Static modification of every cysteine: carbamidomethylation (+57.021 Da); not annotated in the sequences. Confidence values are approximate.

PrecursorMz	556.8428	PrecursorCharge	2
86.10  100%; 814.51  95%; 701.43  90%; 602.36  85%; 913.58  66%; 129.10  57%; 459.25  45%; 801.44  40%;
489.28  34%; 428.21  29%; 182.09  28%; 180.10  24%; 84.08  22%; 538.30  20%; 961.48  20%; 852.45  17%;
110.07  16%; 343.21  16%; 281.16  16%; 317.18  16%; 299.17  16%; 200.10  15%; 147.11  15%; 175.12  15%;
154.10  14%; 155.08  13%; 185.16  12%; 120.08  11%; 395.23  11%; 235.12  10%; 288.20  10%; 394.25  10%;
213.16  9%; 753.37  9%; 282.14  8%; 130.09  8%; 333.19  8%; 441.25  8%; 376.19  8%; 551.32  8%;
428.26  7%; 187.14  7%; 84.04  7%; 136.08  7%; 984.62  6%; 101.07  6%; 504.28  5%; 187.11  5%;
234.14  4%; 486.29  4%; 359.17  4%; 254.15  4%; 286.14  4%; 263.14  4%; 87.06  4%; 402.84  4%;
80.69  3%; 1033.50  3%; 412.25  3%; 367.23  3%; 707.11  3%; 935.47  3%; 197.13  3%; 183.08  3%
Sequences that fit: {"QAVLVLINSR": "near certain, 99%"}
PTMs: none; Chemical formula: C49H89N15O14; Precursor mass error: -0.3 ppm; Share of listed intensity explained: 56%; Bonds covered: 8 of 9; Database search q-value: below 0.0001; Neutral mass: 1111.671 Da
Assigned peaks: 175.12 y1 +R, 376.19 y3 +NS, 489.28 y4 +I, 602.36 y5 +L, 701.43 y6 +V, 814.51 y7 +L, 913.58 y8 +V, 984.62 y9 +A, 200.10 b2 +QA, 299.17 b3 +V, 412.25 b4 +L, 359.17 y3-NH3, 182.09 b2-H2O, 183.08 b2-NH3, 281.16 b3-H2O, 282.14 b3-NH3, 394.25 b4-H2O, 395.23 b4-NH3, 101.07 a1, 185.16 int. VL-CO, 213.16 int. VL, 84.04 Imm-Q-NH3, 86.10 Imm-L/I, 87.06 Imm-N

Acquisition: The sample was sourced from Schistosoma mansoni. Sample details: material: esophageal fragment of adult worm; time: adult, 45 days after mouse infection. Enzyme: trypsin. These spectra were measured on Q Exactive HF.